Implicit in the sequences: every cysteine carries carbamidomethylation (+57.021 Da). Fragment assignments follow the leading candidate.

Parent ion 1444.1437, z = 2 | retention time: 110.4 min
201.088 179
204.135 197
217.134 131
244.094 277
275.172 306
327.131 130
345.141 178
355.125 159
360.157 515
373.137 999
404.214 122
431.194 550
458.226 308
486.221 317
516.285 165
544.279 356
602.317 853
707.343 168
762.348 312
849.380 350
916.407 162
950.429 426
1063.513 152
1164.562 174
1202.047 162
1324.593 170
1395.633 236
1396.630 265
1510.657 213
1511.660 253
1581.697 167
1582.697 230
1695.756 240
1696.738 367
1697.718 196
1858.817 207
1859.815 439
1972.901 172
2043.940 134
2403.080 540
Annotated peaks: 204.135 -> y2 +GK, 275.172 -> y3 +A, 404.214 -> y4 +E, 602.317 -> y6 +PT, 762.348 -> y7 +C, 849.380 -> y8 +S, 950.429 -> y9 +T, 1063.513 -> y10 +L, 1164.562 -> y11 +T, 1324.593 -> y12 +C, 1395.633 -> y13 +A, 1510.657 -> y14 +D, 1581.697 -> y15 +A, 1858.817 -> y17 +YN, 244.094 -> b3 +N(+0.98)GA, 373.137 -> b4 +E, 486.221 -> b5 +I, 916.407 -> b9, 355.125 -> b4-18, 345.141 -> a4, 458.226 -> a5, 201.088 -> int(AE), 360.157 -> int(PFD), 431.194 -> int(PFDA), 544.279 -> int(PFDAL), 707.343 -> int(PFDALY), 1396.630 -> y13 isotope, 1511.660 -> y14 isotope, 1582.697 -> y15 isotope, 1859.815 -> y17 isotope
Matches:
* N(+0.98)GAEIPFDALYNADACTLTSCPTEAGK: 0.95
Modifications: deamidation on N1
Share of listed intensity explained: 81%
Bond coverage: 18 of 26

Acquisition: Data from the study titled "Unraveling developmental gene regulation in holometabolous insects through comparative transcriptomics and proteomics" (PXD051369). This one is from Bombyx mori. Experimental condition: material: whole animal; time: pupa, day 3 post-pupation; stage: pupa. The protein sample was treated with trypsin for digestion. The instrument was Orbitrap Exploris 480, and the fragmentation method was HCD.